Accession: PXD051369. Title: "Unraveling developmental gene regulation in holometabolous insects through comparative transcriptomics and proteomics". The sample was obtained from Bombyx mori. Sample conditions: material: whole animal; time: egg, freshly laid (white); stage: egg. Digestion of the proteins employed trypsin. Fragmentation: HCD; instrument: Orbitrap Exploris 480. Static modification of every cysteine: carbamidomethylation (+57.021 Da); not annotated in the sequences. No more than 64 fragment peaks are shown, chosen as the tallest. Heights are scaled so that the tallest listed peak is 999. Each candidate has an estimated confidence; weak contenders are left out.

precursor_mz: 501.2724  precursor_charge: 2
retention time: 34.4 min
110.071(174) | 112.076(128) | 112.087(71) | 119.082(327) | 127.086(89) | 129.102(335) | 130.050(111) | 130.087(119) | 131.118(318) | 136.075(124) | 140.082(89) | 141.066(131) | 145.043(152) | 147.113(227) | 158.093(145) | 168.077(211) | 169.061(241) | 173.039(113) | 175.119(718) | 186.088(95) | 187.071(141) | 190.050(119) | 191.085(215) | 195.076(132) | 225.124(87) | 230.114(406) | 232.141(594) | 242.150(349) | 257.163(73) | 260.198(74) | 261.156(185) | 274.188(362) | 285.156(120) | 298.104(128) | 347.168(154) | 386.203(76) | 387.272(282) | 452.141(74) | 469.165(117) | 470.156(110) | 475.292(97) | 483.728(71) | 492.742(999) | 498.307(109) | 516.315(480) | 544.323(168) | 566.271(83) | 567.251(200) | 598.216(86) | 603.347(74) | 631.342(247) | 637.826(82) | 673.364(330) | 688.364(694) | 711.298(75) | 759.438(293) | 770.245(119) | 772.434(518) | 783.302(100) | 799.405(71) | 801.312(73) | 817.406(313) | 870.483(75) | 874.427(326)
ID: TQVELQQR, 0.98
Formula: C41H72N14O15
Monoisotopic mass: 1000.5302 Da
Explained intensity: 18%
Protein: RRM domain-containing protein (101736108, A0A8R1WKF0)
Position in protein: 375-382
Precursor neutral mass: 1000.530 Da
Marked peaks: y1 +R 175.12 | y4 +LQQ 544.32 | y5 +E 673.36 | y6 +V 772.43 | b2 +TQ 230.11 | y1-NH3 158.09 | Imm-R-NH3 112.09
Likely interfering peptide: QGEGDEIVR, charge 2, m/z 501.75; its peaks: b2 186.09 | y2 274.19 | y3 387.27 | y4 516.32 | y5 631.34 | y6 688.36 | y7 817.41 | y8 874.43